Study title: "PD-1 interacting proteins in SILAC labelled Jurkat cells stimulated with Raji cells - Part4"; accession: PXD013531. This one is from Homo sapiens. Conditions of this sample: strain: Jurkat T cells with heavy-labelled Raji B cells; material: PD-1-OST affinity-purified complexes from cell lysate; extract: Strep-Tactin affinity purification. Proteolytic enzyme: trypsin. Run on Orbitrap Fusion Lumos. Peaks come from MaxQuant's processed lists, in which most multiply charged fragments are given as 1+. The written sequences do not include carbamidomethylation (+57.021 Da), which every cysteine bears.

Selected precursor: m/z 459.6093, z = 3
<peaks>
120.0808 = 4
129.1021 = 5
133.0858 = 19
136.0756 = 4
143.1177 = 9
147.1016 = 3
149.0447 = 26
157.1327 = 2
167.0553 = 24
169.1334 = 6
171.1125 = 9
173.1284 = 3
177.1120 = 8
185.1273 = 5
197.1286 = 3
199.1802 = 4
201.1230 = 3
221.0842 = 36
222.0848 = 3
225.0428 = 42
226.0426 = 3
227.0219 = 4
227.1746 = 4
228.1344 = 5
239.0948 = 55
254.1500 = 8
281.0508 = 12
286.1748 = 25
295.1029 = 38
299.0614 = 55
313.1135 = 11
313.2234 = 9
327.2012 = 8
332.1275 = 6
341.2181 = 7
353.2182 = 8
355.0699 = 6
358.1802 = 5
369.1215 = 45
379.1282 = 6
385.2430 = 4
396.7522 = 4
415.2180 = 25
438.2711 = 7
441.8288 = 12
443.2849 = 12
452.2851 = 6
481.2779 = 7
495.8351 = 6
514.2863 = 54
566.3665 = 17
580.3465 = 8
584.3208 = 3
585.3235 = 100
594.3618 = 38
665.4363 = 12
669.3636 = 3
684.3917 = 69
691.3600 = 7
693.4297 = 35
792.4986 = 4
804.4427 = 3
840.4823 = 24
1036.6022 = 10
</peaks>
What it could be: {"LGGIPVGVVAVETR[Label:13C(6)15N(4)]": "99%"}
Chemical formula: C55[13C]6H107N13[15N]4O18
Theoretical neutral mass: 1375.8063 Da
Precursor mass error: -0.1 ppm
Cleavages seen: 12 of 13
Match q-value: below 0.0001
Source protein: Acetyl-CoA carboxylase 1 (ACACA, Q13085)
Position in protein: 1978-1991
Observed mass: 1375.806 Da
Order not shown by the fragments: L1-G2
Ions assigned: [(143.12, "a(2)"), (169.13, "int(PV-CO)"), (171.11, "b(2)"), (185.13, "y(1)"), (197.13, "int(PV)"), (228.13, "b(3)"), (254.15, "int(PVG)"), (286.17, "y(2)"), (313.22, "a(4)"), (327.20, "int(GVVA)"), (341.22, "b(4)"), (353.22, "int(PVGV)"), (415.22, "y(3)"), (438.27, "b(5)"), (452.29, "int(PVGVV)"), (514.29, "y(4)"), (566.37, "a(7)"), (585.32, "y(5)"), (594.36, "b(7)"), (665.44, "a(8)"), (684.39, "y(6)"), (693.43, "b(8)"), (792.50, "b(9)"), (840.48, "y(8)"), (1036.60, "y(10)")]